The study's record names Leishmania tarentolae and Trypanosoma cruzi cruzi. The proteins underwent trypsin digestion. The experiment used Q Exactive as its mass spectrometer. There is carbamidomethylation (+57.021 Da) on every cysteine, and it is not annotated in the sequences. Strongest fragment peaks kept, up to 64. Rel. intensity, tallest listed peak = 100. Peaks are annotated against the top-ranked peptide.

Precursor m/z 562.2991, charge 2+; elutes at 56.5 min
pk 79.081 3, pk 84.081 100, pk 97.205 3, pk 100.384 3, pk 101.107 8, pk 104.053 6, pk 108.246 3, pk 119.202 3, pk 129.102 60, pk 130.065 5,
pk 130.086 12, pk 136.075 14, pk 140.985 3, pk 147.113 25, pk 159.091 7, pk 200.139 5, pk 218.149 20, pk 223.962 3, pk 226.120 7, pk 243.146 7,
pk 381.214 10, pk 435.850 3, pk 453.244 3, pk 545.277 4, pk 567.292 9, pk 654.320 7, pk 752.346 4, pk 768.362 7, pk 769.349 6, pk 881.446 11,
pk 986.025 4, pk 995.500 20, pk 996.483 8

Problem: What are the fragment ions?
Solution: 147.113 = y1, 218.149 = y2, 381.214 = y3, 567.292 = y4, 654.320 = y5, 768.362 = y6, 881.446 = y7, 995.500 = y8, 243.146 = b2, 129.102 = y1-H2O, 130.086 = y1-NH3, 200.139 = y2-H2O, 226.120 = b2-NH3, 453.244 = b4-NH3, 101.107 = a1, 84.081 = immonium K-NH3, 136.075 = immonium Y, 159.091 = immonium W

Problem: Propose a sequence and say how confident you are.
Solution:
1. KNLNSWYAK (0.99)

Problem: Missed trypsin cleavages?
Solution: Cleavage did not occur after K1; the total is 1.

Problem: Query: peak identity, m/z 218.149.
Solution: The peak at m/z 218.149 comes from y2, that is, the last 2 residues (AK), charge 1+.

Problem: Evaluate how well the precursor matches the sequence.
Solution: We calculate m/z 562.2984, so the error is +1.3 ppm.

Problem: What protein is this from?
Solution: Small ribosomal subunit protein uS5 C-terminal domain-containing protein (ECC02_001839, A0A7J6YEQ9, Trypanosoma cruzi), residues 10 to 18 (other genes whose proteins hold it: 1).